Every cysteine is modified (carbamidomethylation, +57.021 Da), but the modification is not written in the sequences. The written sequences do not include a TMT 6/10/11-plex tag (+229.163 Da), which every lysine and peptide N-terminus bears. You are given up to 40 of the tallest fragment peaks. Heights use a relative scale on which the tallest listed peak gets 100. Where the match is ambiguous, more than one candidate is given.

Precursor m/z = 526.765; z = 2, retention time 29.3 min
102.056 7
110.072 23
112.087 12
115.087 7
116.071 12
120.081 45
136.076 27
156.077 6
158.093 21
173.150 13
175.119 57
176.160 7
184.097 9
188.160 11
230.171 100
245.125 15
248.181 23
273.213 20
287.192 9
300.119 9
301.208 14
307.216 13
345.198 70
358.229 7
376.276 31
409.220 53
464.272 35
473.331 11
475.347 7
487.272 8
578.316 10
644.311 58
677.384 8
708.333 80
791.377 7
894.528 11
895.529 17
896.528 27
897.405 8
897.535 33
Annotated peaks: {"y1+ +R": 175.12, "y3+ +FS": 409.22, "y6+ +PSD": 708.33, "b1+ +D": 345.20, "b4+ +PSD": 644.31, "b5+ +F": 791.38, "y1-NH3+": 158.09, "y2-NH3+": 245.13, "internal PSD": 300.12, "immonium R-NH3": 112.09, "immonium F": 120.08, "cleaved tag": 230.17}
Match: DPSDFSR, probability 95%
Elemental formula: C42[13C]4H70N11[15N]O16
Calculated monoisotopic mass: 1051.5137 Da
Protein: Thrombomodulin (thbd, I3KYM9)

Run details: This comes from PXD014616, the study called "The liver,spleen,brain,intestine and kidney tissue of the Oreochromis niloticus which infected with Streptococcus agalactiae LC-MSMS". Source species: Oreochromis niloticus niloticus. Experimental condition: fraction: 5. Proteolysis was carried out with trypsin. The instrument was Q Exactive, and the fragmentation method was HCD.